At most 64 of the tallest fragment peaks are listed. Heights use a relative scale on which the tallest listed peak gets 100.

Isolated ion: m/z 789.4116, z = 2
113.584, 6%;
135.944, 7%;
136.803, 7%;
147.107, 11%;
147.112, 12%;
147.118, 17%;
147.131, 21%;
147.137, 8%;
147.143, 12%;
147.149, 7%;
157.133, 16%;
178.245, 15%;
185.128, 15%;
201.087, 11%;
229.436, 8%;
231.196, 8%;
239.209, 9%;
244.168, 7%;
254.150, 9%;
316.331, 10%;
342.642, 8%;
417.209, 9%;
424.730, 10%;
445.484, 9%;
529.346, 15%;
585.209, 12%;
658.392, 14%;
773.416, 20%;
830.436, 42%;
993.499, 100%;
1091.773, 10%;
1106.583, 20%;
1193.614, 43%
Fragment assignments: 529.346 [y5], 658.392 [y6], 773.416 [y7], 830.436 [y8], 993.499 [y9], 1106.583 [y10], 1193.614 [y11], 185.128 [b2], 157.133 [a2], 201.087 [AE internal]
Shortlist:
1. ALAESIYGDEGALLR	very high
Mods: none
Formula: C69H112N18O24
Mass error: -0.7 ppm
Measured neutral mass: 1576.809 Da
Order not shown by the fragments: A1-L2, A3-E4, G11-R15

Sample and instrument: Proteins were digested with trypsin.